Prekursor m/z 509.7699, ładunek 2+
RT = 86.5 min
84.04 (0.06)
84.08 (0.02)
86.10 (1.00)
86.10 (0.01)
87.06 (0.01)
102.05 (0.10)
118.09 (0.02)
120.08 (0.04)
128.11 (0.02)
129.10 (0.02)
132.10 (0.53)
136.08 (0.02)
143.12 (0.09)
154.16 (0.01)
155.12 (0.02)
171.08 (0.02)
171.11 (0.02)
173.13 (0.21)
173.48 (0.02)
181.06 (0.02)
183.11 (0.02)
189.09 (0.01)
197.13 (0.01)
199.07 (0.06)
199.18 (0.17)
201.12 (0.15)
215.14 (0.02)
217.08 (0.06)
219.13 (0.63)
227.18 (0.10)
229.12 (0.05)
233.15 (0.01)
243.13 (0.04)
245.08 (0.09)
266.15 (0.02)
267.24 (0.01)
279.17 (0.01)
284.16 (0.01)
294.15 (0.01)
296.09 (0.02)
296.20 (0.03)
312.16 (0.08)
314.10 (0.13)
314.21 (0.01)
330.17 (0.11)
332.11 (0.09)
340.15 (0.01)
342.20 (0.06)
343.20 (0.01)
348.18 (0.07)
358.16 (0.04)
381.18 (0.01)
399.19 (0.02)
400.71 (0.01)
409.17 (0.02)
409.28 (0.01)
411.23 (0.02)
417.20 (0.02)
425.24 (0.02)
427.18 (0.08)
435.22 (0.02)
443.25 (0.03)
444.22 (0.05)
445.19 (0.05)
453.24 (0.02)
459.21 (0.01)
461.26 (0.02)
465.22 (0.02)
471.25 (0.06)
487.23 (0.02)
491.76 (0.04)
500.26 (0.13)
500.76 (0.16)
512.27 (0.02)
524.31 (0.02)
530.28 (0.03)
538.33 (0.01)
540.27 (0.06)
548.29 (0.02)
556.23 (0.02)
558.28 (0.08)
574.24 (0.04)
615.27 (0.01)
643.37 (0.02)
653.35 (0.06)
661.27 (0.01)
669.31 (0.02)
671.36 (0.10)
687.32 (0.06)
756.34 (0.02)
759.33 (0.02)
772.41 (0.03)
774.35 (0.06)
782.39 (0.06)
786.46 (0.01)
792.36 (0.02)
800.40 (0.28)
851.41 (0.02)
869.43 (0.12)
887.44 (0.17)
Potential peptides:
#1 LLDESLESL, probability 99%
Mods: none
Calculated monoisotopic mass: 1017.5230 Da
Intensity explained: 76%
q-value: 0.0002
Observed mass: 1017.525 Da
Stretches of unproven order: none
Peaks accounted for:
E-18 immonium 84.04
L/I immonium 86.10
E immonium 102.05
y1 132.10
internal ES-28 189.09
internal ES-18 199.07
a2 199.18
y2-18 201.12
internal LE-28 215.14
internal ES 217.08
y2 219.13
b2 227.18
internal LD 229.12
internal LE 243.13
internal DE 245.08
internal DES-18 314.10
a3 314.21
y3-18 330.17
internal DES 332.11
internal LDE-18 340.15
b3 342.20
y3 348.18
internal LDE 358.16
internal SLES 417.20
y4-18 443.25
internal LDES 445.19
b4-18 453.24
internal ESLE 459.21
y4 461.26
b4 471.25
parent-18^2 500.76
y5-18 530.28
b5-18 540.27
y5 548.29
b5 558.28
a6 643.37
b6-18 653.35
b6 671.36
a7 772.41
y7-18 774.35
b7-18 782.39
y7 792.36
b7 800.40
b8-18 869.43
b8 887.44

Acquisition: This one is from Homo sapiens. The sample: run type: fraction series; strain: SK-N-MC expressing HLA-A*02:01; material: cells; health: Ewing sarcoma; treatment: interferon gamma; dose: 100 IU/mL; time: 24 h; extract: HLA class I peptides (bb7.2 immunoprecipitation); fraction: 4. The workflow contained no protease digestion step. Precursors were fragmented using HCD; instrument: Orbitrap Fusion.